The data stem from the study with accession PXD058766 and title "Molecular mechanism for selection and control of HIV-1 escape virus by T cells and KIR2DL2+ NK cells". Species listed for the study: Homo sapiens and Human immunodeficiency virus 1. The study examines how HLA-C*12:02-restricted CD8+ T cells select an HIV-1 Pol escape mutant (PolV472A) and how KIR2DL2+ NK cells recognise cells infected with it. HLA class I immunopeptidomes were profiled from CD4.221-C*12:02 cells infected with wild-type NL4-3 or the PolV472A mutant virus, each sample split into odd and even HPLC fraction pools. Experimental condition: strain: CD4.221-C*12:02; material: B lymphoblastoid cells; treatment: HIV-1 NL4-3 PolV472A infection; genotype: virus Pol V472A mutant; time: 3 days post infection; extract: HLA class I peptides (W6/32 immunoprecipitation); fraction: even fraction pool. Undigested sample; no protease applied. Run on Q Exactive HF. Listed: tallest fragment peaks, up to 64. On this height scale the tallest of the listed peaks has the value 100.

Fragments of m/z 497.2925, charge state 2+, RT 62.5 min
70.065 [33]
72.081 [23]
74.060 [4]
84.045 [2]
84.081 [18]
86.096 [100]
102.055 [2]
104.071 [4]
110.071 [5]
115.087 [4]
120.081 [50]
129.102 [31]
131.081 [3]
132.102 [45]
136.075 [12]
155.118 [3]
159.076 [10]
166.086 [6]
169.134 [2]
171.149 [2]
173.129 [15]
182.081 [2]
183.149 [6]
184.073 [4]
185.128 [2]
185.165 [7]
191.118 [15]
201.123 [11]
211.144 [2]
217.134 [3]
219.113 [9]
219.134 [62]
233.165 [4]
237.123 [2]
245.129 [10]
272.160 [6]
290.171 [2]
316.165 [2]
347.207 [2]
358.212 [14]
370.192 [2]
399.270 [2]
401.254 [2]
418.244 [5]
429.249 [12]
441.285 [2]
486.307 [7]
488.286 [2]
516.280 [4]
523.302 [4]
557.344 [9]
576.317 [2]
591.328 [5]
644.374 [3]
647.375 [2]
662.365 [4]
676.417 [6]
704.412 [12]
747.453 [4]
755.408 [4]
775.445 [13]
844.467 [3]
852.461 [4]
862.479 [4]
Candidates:
  FAKPFLASL | very strong, 99%
PTMs: none
Elemental formula: C50H76N10O11
Monoisotopic mass: 992.5695 Da
Precursor error: +0.9 ppm
Intensity explained: 72%
Backbone bonds with an ion: 6 of 8
Source protein: DDB1- and CUL4-associated factor 13 (DCAF13, Q9NV06)
Location: 54-62
Observed mass: 992.570 Da
Residues whose order the peaks leave open: F1-A2, P4-F5
Ion assignments:
- 132.102: y1
- 219.134: y2
- 290.171: y3
- 647.375: y6
- 219.113: b2
- 347.207: b3
- 591.328: b5
- 704.412: b6
- 775.445: b7
- 862.479: b8
- 201.123: y2-H2O
- 272.160: y3-H2O
- 844.467: b8-H2O
- 191.118: a2
- 676.417: a6
- 747.453: a7
- 488.286: precursor-H2O++
- 131.081: internal AS-CO
- 159.076: internal AS
- 185.128: internal LA
- 217.134: internal PF-CO
- 245.129: internal PF
- 358.212: internal PFL
- 429.249: internal PFLA
- 486.307: internal KPFL
- 516.280: internal PFLAS
- 70.065: immonium P
- 84.081: immonium K-NH3
- 86.096: immonium L/I
- 120.081: immonium F